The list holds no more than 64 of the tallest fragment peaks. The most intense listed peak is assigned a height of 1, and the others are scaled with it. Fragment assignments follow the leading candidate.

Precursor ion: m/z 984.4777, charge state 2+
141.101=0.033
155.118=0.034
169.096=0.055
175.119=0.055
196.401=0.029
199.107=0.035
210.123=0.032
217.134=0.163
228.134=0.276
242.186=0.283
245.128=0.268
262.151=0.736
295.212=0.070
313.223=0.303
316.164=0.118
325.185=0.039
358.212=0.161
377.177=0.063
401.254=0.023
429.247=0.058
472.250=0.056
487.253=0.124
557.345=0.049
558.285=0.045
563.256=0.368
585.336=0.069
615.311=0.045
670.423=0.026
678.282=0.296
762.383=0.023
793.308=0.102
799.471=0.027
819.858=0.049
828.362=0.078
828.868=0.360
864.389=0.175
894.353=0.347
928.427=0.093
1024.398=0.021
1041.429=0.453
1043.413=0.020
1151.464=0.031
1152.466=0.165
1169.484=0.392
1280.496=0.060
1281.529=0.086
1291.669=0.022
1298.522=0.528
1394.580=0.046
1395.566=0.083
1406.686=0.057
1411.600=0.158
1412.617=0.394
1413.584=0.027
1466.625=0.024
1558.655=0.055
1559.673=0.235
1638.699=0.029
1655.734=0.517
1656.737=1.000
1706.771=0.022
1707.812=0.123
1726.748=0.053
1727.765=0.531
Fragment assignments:
175.119	y1 +R
262.151	y2 +S
377.177	y3 +D
563.256	y4 +W
678.282	y5 +D
793.308	y6 +D
894.353	y7 +T
1041.429	y8 +F
1169.484	y9 +Q
1298.522	y10 +E
1411.600	y11 +L
1558.655	y12 +F
1655.734	y13 +P
828.362	y13^2+
1726.748	y14 +A
242.186	b2 +LK
313.223	b3 +A
557.345	b5 +PF
670.423	b6 +L
799.471	b7 +E
245.128	y2-NH3
1024.398	y8-NH3
1151.464	y9-H2O
1152.466	y9-NH3
1280.496	y10-H2O
1394.580	y11-NH3
1638.699	y13-NH3
819.858	y13-NH3^2+
295.212	b3-H2O
141.101	internal-AP-CO
169.096	internal-AP
316.164	internal-APF
358.212	internal-PFL
429.247	internal-APFL
487.253	internal-PFLE
615.311	internal-PFLEQ
762.383	internal-PFLEQF
1656.737	y13 iso1
First choice: LKAPFLEQFTDDWDSR - 0.99
Elemental formula: C90H130N22O28
Calculated mass: 1966.9425 Da
Matched intensity: 70%
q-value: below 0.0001
Protein: Calcium-binding protein cnx1 (SMACR_04852, A0A8S8ZU24)
Protein positions: 56-71
Taxon: Sordaria macrospora
Observed mass: 1966.941 Da
Order not fixed by the main ion series: L1-K2

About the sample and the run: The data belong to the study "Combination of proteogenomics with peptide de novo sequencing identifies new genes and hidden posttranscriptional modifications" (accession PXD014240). The biological source of the sample is Sordaria macrospora. Sample conditions: strain: R19027 (wild type); genotype: wild type; genome: PRJNA391581; material: mycelium; time: 7 days; medium: BMM liquid medium; method: trypsin digestion, pH 8. Protease: trypsin.